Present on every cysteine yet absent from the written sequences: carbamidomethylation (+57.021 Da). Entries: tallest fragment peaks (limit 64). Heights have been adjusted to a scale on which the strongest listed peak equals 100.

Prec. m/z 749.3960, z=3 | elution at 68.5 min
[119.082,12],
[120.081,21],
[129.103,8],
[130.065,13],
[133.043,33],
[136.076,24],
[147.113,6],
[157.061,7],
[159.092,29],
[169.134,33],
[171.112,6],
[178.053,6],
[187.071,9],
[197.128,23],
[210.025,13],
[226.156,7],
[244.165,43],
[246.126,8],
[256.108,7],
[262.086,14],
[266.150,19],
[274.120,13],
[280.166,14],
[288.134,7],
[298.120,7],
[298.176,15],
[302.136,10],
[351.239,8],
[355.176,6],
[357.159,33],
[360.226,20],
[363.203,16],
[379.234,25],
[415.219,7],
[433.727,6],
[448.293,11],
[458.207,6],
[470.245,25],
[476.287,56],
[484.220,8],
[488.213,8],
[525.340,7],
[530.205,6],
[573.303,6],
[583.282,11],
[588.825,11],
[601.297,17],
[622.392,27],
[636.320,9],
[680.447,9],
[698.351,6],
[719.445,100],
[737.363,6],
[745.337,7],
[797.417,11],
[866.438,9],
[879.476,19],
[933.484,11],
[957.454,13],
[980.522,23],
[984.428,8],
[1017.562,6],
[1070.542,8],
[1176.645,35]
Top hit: WSVDLPVCLPVTCPPPAIPK
Estimated probability: 0.99
PTMs: only the fixed ones; Theoretical neutral mass: 2245.1639 Da; Precursor error: +1.0 ppm; Matched intensity: 77%; Bond coverage: 14 of 19; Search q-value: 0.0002; Source protein: Beta-2-glycoprotein 1 (APOH, A0ABI7X0V5); Position in protein: 130-149
What each peak is: 129.103: y1-H2O, 133.043: C(cam) immonium, 147.113: y1, 159.092: W immonium, 169.134: int. PV-CO, 197.128: int. PV, 226.156: y2-H2O, 244.165: y2, 246.126: a2, 256.108: b2-H2O, 262.086: int. TC, 266.150: int. PPA, 274.120: b2, 280.166: int. PVT-H2O, 298.176: int. PVT, 302.136: int. SVD, 355.176: b3-H2O, 357.159: int. PVC, 360.226: y7 2+, 363.203: int. PPPA, 379.234: int. PPAI, 415.219: int. SVDL, 458.207: int. PVTC, 470.245: int. LPVC, 476.287: int. PPPAI, 488.213: b4, 525.340: y5, 573.303: a5, 583.282: b5-H2O, 588.825: y11 2+, 601.297: b5, 622.392: y6, 698.351: b6, 719.445: y7, 797.417: b7, 879.476: y8, 957.454: b8, 980.522: y9, 1070.542: b9, 1176.645: y11

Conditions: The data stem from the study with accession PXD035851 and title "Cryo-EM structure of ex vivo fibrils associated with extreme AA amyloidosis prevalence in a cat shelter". Taxon: Felis catus. Kidney amyloid fibrils extracted by collagenase digestion, Tris-EDTA homogenisation and water extraction; urea/DTT solubilised, alkylated, trypsin digested, C18 cleanup; nanoLC C18 70 min gradient, Q Exactive positive mode, top-10 HCD DDA. The sample: strain: domestic short hair; material: kidney; health: AA amyloidosis with renal failure; setting: animal shelter. The digest was prepared with trypsin. MS instrument: Q Exactive | fragmentation: HCD.